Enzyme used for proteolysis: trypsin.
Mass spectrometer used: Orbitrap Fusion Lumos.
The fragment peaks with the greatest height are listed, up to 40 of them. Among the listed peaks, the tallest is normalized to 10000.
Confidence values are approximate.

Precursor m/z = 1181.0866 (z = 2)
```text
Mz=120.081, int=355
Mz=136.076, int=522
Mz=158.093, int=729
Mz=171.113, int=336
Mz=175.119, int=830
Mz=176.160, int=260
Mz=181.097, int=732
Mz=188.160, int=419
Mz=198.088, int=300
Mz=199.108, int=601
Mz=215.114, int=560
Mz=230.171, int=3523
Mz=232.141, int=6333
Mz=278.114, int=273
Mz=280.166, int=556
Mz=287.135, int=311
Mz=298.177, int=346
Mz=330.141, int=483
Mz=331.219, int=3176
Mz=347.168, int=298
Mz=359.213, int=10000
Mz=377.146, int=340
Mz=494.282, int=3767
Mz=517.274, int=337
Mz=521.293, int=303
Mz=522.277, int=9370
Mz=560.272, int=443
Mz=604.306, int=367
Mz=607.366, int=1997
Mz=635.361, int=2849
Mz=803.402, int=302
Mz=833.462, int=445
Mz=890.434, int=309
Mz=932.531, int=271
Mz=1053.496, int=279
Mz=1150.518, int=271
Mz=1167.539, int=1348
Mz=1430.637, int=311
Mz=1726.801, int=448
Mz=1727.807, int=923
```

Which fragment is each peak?
175.119 y1 | 232.141 y2 | 347.168 y3 | 517.274 y5 | 604.306 y6 | 803.402 y8 | 890.434 y9 | 1053.496 y10 | 1167.539 y11 | 1726.801 y16 | 359.213 b1 | 522.277 b2 | 635.361 b3 | 833.462 b5 | 932.531 b6 | 158.093 y1-NH3 | 215.114 y2-NH3 | 330.141 y3-NH3 | 1150.518 y11-NH3 | 331.219 a1 | 494.282 a2 | 607.366 a3 | 171.113 int. AV | 181.097 int. PT-H2O | 199.108 int. PT | 278.114 int. NY | 280.166 int. PTV-H2O | 287.135 int. SAQ | 298.177 int. PTV | 377.146 int. FDN | 560.272 int. PTVFD | 120.081 immonium F | 136.076 immonium Y | 230.171 whole tag | 1727.807 y16 isotope

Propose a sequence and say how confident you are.
(+229.16)-EYIPTVFDNYSAQSAVDGR [99%]